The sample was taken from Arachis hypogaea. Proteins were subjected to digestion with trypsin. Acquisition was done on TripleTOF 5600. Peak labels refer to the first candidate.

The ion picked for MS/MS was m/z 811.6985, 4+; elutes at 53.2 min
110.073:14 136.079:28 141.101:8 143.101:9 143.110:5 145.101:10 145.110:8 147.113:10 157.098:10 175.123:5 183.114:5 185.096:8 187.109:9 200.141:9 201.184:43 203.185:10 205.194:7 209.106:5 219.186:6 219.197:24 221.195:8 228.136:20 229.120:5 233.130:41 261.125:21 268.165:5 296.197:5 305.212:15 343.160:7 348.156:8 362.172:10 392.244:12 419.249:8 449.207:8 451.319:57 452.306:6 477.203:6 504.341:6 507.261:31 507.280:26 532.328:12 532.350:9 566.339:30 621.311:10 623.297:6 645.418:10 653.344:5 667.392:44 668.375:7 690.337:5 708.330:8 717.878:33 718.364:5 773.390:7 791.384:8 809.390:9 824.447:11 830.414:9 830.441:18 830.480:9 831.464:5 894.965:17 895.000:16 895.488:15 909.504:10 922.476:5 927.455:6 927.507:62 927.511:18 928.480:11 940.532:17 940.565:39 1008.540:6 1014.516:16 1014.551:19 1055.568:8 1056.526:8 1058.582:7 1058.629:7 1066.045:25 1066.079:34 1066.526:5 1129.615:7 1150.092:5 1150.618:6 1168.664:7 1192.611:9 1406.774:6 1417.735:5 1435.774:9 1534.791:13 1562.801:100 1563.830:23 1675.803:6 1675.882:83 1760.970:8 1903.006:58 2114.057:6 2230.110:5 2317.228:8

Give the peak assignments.
187.11 is internal VS, 261.13 is internal PY, 305.21 is intact tag, 343.16 is internal NLD, 348.16 is internal SPY, 362.17 is internal PYT, 392.24 is b1, 451.32 is y1, 507.28 is b2, 566.34 is y2, 621.31 is b3, 653.34 is b9^2+, 667.39 is y3, 690.34 is b4-H2O, 717.88 is b10^2+, 773.39 is b11-NH3^2+, 791.38 is b5-H2O, 809.39 is b5, 830.44 is y4, 895.00 is b13^2+, 909.50 is y5-H2O, 922.48 is b6, 927.51 is y5, 1008.54 is b15^2+, 1014.55 is y6, 1066.08 is b16^2+, 1150.09 is b18-H2O^2+, 1150.62 is b18-NH3^2+, 1192.61 is b8, 1417.74 is b10-NH3, 1562.80 is b11, 1675.88 is b12, 1903.01 is b14, 2317.23 is b18

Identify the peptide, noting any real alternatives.
[iTRAQ8plex]-SDNSTINRLEQLLNLDVSPYTDK[iTRAQ8plex]
How sure: 99%
Lower-ranked matches: none in contention

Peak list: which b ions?
b1, b2, b3, b5, b6, b8, b9, b10, b11, b12, b13, b14, b15, b16 and b18.

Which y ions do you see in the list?
y1, y2, y3, y4, y5 and y6.

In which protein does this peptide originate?
Glutamine synthetase (Ahy_A04g021317, A0A445DJX1), residues 56 to 78; the same sequence is also encoded elsewhere (other genes: 1).